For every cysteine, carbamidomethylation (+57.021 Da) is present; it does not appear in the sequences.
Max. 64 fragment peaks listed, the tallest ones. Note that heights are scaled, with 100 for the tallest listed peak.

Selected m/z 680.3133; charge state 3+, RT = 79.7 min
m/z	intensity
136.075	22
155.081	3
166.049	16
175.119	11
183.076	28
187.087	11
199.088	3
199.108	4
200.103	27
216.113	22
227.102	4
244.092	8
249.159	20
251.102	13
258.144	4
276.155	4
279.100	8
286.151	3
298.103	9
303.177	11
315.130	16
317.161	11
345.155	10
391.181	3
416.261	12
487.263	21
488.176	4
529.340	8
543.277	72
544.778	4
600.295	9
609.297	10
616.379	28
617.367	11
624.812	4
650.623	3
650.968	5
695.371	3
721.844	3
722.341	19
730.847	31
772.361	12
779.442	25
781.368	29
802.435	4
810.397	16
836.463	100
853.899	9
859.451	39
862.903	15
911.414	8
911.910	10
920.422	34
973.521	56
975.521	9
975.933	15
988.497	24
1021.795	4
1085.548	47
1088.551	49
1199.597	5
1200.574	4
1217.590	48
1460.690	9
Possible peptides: unidentified

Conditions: Species of origin: Homo sapiens. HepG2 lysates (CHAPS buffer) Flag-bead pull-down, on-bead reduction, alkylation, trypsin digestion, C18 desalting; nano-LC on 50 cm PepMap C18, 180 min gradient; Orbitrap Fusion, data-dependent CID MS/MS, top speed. Conditions of this sample: strain: HepG2; material: cell lysate; extract: anti-Flag pull-down; time: 24 h after adenovirus. Protease used: trypsin. Setup: Orbitrap Fusion, HCD.